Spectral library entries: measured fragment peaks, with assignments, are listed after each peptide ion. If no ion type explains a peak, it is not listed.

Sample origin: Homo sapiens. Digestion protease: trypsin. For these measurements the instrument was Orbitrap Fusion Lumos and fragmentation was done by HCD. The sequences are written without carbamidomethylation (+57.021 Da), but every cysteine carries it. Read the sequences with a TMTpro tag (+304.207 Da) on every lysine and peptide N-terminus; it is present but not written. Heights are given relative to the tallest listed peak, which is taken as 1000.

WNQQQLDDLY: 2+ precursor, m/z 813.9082
136.08 , 82 imm(Y)
182.08 , 116 y1
201.12 , 245 LD-CO internal
229.12 , 120 LD internal
231.06 , 87 DD internal
257.12 , 161 QQ internal
295.16 , 116 y2
305.21 , 130 cleaved tag
344.15 , 417 LDD internal
463.30 , 167 a1
472.20 , 140 QLDD internal
491.29 , 755 b1
577.34 , 71 a2
605.34 , 801 b2
705.40 , 152 a3
733.40 , 875 b3
833.46 , 162 a4
844.43 , 117 b4-NH3
861.45 , 1000 b4
961.52 , 138 a5
972.49 , 137 b5-NH3
989.51 , 701 b5
1102.60 , 120 b6
1217.62 , 118 b7
1315.62 , 70 b8-NH3
1332.65 , 460 b8
Confidence: 0.99

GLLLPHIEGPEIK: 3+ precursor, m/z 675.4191
110.07 , 147 imm(H)
305.21 , 73 cleaved tag
348.20 , 106 LPH internal
362.24 , 66 b1
451.32 , 424 y1
468.30 , 467 b6^2
475.32 , 188 b2
524.84 , 159 b7^2
564.40 , 183 y2
588.40 , 769 b3
589.37 , 88 b8^2
662.38 , 78 y9^2
701.49 , 1000 b4
790.50 , 240 y4
847.52 , 452 y5
958.55 , 125 y6-H2O
976.56 , 312 y6
1089.64 , 98 y7
1090.65 , 105 y7 M+1
Confidence: 0.99

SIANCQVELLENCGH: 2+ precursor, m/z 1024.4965
110.07 , 393 imm(H)
156.08 , 948 y1
195.09 , 119 y2-H2O
213.10 , 532 y2
229.12 , 110 VE internal
275.08 , 63 NC internal
305.21 , 115 cleaved tag
357.18 , 65 QVE internal
373.13 , 490 y3
392.25 , 389 b1
470.15 , 96 y4-NH3
477.34 , 71 a2
487.17 , 581 y4
505.33 , 420 b2
576.37 , 400 b3
598.20 , 220 y5-H2O
599.19 , 62 y5-NH3
616.22 , 467 y5
690.41 , 411 b4
729.30 , 371 y6
822.45 , 103 a5
842.38 , 249 y7
850.44 , 277 b5
950.50 , 89 a6
953.42 , 59 y8-H2O
971.43 , 227 y8
978.50 , 760 b6
1015.49 , 88 precursor-H2O^2
1015.98 , 190 precursor-NH3^2
1049.57 , 127 a7
1070.50 , 112 y9
1077.57 , 568 b7
1178.61 , 103 a8
1189.58 , 132 b8-NH3
1206.61 , 1000 b8
1291.70 , 127 a9
1302.67 , 79 b9-NH3
1319.70 , 664 b9
1358.58 , 60 y11
1432.78 , 364 b10
1543.66 , 109 y13
1561.82 , 194 b11
1675.88 , 59 b12
Confidence: 0.99

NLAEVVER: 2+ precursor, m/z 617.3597
158.09 , 83 y1-NH3
175.12 , 1000 y1
287.14 , 155 y2-NH3
304.16 , 74 y2
305.21 , 72 cleaved tag
386.20 , 80 y3-NH3
403.23 , 73 y3
419.26 , 210 b1
502.30 , 472 y4
504.35 , 71 a2
532.34 , 209 b2
603.38 , 251 b3
608.35 , 87 precursor-H2O^2
608.85 , 174 precursor-NH3^2
631.34 , 68 y5
702.38 , 175 y6
732.42 , 904 b4
815.46 , 210 y7
831.49 , 618 b5
930.56 , 288 b6
1059.60 , 209 b7
Confidence: 0.99